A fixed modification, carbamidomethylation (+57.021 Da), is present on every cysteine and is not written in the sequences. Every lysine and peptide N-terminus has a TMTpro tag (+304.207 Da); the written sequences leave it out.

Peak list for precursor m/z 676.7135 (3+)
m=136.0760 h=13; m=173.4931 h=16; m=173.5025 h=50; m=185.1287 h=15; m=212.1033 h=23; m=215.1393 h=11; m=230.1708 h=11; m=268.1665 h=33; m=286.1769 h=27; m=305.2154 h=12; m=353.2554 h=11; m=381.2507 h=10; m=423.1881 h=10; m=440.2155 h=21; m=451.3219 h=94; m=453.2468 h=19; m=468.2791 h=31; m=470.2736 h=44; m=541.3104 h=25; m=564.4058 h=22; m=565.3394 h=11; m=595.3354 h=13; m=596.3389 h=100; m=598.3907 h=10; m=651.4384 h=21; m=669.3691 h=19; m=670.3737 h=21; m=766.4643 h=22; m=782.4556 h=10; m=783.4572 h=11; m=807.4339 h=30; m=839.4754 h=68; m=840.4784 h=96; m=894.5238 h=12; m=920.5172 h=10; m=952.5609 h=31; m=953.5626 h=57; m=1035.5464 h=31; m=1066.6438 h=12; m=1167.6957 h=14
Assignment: YQPNIDVQDSIK (firm)
Elemental formula: C78[13C]14H148N18[15N]4O28; Precursor error: +0.1 ppm; Intensity explained: 40%; Bonds covered: 10 of 11; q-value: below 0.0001
Peak identities: {"imm Y": 136.0760, "whole tag": 305.2154, "int PNID": 440.2155, "y1": 451.3219, "int QPNI": 453.2468, "b1": 468.2791, "y2": 564.4058, "b2": 596.3389, "y3": 651.4384, "y4": 766.4643, "b4": 807.4339, "y5": 894.5238, "b5": 920.5172, "b6": 1035.5464}

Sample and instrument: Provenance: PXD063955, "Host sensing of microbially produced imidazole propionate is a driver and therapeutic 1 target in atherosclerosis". The sample under study is from Mus musculus. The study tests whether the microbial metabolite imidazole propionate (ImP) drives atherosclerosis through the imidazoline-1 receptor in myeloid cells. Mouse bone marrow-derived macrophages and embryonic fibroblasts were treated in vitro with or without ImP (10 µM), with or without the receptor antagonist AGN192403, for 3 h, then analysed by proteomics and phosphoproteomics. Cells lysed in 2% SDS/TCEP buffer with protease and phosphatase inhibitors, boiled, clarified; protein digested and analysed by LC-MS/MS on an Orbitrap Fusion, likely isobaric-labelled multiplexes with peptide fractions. Digest: trypsin. How were the spectra acquired? On Orbitrap Fusion, using HCD.